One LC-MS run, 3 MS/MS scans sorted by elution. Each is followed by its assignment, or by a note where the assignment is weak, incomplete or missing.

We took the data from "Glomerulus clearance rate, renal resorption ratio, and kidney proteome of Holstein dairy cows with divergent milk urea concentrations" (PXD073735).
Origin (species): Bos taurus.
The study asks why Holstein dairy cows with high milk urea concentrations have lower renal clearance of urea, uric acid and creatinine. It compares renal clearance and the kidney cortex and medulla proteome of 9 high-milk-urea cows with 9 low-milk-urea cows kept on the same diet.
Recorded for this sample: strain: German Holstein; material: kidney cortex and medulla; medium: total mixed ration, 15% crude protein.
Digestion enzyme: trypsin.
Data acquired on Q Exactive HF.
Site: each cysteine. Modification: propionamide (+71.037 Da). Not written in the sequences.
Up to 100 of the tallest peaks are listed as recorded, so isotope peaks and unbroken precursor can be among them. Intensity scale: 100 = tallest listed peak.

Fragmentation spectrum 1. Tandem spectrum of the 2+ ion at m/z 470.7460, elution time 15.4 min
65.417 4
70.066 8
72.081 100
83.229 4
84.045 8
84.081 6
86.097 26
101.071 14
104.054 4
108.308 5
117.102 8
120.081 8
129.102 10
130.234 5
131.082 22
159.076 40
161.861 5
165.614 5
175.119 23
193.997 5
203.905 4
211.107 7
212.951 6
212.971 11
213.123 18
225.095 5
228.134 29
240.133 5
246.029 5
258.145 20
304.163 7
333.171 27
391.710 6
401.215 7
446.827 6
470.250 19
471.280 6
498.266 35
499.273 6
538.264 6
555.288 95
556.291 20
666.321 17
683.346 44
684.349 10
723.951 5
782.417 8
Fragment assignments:
175.119 → y1 +R
304.163 → y2 +E
401.215 → y3 +P
782.417 → y8
391.710 → y8^2+
159.076 → b2 +SA
131.082 → a2
70.066 → imm P
84.045 → imm E-18
Candidates:
1. SAAAAPAPER (prob. 40%)

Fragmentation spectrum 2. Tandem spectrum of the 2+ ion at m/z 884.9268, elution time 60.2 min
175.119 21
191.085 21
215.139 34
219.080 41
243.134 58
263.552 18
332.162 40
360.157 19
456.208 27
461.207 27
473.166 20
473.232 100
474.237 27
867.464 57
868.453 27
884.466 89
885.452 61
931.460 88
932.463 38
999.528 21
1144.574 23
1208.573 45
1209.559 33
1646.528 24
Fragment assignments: none
Candidates: unknown

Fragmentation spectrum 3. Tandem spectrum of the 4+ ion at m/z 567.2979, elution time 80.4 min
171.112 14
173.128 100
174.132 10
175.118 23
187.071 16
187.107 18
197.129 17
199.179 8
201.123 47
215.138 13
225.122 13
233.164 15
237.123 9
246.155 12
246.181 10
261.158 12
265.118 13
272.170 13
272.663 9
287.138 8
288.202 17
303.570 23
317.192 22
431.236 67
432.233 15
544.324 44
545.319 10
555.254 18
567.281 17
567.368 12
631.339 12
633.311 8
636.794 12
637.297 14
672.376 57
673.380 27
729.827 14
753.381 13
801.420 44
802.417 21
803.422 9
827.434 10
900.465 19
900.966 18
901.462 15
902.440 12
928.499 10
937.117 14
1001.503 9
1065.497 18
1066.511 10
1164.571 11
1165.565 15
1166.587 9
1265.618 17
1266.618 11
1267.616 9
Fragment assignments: none
Candidates: unassigned